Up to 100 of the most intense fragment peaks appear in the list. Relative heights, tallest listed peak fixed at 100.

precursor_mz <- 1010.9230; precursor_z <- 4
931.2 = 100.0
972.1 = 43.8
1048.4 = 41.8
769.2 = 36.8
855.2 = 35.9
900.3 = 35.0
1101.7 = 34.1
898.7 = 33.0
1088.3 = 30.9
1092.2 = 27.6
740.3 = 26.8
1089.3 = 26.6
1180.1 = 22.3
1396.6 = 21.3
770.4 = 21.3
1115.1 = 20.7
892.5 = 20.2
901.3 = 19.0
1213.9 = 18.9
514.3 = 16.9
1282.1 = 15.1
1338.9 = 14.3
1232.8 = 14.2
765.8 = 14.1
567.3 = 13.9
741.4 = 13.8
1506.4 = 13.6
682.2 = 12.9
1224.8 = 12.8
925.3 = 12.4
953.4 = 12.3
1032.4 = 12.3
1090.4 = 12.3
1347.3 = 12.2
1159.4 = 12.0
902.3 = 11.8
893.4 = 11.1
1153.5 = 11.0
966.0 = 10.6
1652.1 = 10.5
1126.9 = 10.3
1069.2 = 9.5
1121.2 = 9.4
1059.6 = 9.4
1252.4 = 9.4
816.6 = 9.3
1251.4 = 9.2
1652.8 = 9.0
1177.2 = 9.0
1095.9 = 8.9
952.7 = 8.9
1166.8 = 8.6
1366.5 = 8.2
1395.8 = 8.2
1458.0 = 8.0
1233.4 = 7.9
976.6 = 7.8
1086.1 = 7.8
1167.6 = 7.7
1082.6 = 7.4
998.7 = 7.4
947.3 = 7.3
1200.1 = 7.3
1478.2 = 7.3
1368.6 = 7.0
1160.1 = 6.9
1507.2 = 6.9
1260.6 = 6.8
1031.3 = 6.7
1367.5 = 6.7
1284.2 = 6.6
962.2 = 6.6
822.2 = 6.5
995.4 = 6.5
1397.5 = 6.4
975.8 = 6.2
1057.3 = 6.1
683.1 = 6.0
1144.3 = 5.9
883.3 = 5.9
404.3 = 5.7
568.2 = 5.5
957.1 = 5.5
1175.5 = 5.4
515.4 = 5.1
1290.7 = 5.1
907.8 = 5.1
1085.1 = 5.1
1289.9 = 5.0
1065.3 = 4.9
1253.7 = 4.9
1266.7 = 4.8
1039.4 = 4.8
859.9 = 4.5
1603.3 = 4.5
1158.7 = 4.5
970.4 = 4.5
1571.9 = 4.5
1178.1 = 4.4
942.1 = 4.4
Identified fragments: {"404.3": "y4", "567.3": "y5", "682.2": "y6", "769.2": "y7", "900.3": "y8", "1031.3": "y9", "1088.3": "y10", "1251.4": "y11", "1366.5": "y12", "514.3": "b2", "740.3": "b4", "1085.1": "b16++", "1166.8": "b17++", "816.6": "b18+++", "892.5": "b20+++", "1395.8": "b21++", "883.3": "y8-NH3", "1065.3": "y19-H3PO4++", "1039.4": "b7-H2O", "1396.6": "b10-H2O", "942.1": "b14-H3PO4++", "515.4": "b2 M+1", "568.2": "y5 M+1", "683.1": "y6 M+1", "741.4": "b4 M+1", "770.4": "y7 M+1", "901.3": "y8 M+1", "1089.3": "y10 M+1", "1367.5": "y12 M+1", "1397.5": "b10-H2O M+1"}
Call: (tmt)-FHPEPYGLEDDQRS(ph)MGYDDLDYGMMSDYGTAR
How sure: 0.98
Chemical formula: C168[13C]4H248N42[15N]O62PS3; Organism: Homo sapiens; Residues the ladder does not order: F1-H2, P3-E4, P5-G16, D19-L20, G29-R32

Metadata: The sample material stems from Homo sapiens. Digestion of the proteins employed trypsin. Instrument = Orbitrap Fusion Lumos; fragmentation = CID. Fragment m/z values are accurate only to about 0.5.